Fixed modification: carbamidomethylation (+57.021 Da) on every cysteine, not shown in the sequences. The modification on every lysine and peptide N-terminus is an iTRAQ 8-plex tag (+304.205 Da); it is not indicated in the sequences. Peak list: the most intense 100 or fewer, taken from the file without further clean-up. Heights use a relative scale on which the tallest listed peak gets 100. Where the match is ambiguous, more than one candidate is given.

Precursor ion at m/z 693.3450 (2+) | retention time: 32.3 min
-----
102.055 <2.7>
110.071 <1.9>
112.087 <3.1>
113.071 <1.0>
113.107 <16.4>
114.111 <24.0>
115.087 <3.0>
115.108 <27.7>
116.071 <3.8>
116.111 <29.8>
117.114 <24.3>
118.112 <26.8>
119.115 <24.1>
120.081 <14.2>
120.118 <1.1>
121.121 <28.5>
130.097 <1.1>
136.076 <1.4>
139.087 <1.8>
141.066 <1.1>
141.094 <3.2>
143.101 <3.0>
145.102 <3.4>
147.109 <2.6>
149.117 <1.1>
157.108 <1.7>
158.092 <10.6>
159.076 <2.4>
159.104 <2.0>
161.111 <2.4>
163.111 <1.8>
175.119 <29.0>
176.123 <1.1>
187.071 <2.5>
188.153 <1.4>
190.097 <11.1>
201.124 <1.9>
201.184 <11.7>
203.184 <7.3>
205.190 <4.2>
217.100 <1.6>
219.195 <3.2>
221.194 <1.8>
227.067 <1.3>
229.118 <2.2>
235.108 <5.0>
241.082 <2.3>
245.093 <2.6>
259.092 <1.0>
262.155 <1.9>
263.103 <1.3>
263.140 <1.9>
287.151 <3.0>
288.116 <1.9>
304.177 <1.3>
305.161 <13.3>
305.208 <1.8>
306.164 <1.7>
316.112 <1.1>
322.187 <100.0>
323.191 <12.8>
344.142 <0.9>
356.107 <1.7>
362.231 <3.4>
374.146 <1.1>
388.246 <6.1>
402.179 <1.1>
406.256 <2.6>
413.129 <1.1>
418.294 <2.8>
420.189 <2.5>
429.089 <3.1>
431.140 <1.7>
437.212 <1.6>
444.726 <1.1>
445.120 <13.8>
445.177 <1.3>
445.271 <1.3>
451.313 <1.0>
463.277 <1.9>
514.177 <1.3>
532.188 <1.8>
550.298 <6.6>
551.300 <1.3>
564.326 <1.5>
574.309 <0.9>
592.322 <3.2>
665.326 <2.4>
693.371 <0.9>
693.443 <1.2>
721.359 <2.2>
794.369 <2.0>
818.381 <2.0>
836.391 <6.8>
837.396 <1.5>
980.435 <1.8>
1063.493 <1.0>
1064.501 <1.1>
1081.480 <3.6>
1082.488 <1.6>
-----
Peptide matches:
  TGEEDIDFR [very high, 99%]
Calculated mass: 1384.6777 Da
Precursor error: -1.6 ppm
Matched intensity: 75%
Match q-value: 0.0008
Observed mass: 1384.675 Da
What each peak is:
| m/z | ion |
|---|---|
| 102.06 | imm(E) |
| 112.09 | imm(R-NH3) |
| 113.11 | tag reporter |
| 114.11 | tag reporter |
| 115.11 | tag reporter |
| 116.11 | tag reporter |
| 117.11 | tag reporter |
| 118.11 | tag reporter |
| 119.12 | tag reporter |
| 120.12 | tag reporter |
| 121.12 | tag reporter |
| 157.11 | y1-H2O |
| 158.09 | y1-NH3 |
| 159.08 | internal GE-CO |
| 175.12 | y1 |
| 176.12 | y1 13C |
| 187.07 | internal GE |
| 201.12 | internal DI-CO |
| 229.12 | internal DI |
| 235.11 | internal DF-CO |
| 241.08 | internal EE-H2O |
| 259.09 | internal EE |
| 263.10 | internal DF |
| 304.18 | y2-H2O |
| 305.16 | y2-NH3 |
| 305.21 | whole tag |
| 306.16 | y2-NH3 13C |
| 316.11 | internal GEE |
| 322.19 | y2 |
| 323.19 | y2 13C |
| 344.14 | internal DID |
| 406.26 | b1 |
| 420.19 | y3-NH3 |
| 431.14 | internal GEED |
| 437.21 | y3 |
| 445.27 | b2-H2O |
| 463.28 | b2 |
| 550.30 | y4 |
| 551.30 | y4 13C |
| 564.33 | a3 |
| 574.31 | b3-H2O |
| 592.32 | b3 |
| 665.33 | y5 |
| 693.37 | a4 |
| 721.36 | b4 |
| 794.37 | y6 |
| 818.38 | b5-H2O |
| 836.39 | b5 |
| 837.40 | b5 13C |
| 980.44 | y8 |
| 1064.50 | b7 |

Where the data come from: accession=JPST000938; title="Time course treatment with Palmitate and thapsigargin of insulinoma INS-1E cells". The specimen is from Rattus rattus. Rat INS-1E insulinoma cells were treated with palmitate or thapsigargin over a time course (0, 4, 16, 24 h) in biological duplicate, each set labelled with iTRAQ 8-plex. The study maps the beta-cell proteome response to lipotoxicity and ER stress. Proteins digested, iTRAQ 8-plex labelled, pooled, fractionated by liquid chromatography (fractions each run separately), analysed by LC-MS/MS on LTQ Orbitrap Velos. Experimental condition: material: INS-1E insulinoma cells; strain: INS-1E. Digest: trypsin. The instrument was LTQ Orbitrap Velos, and the fragmentation method was HCD.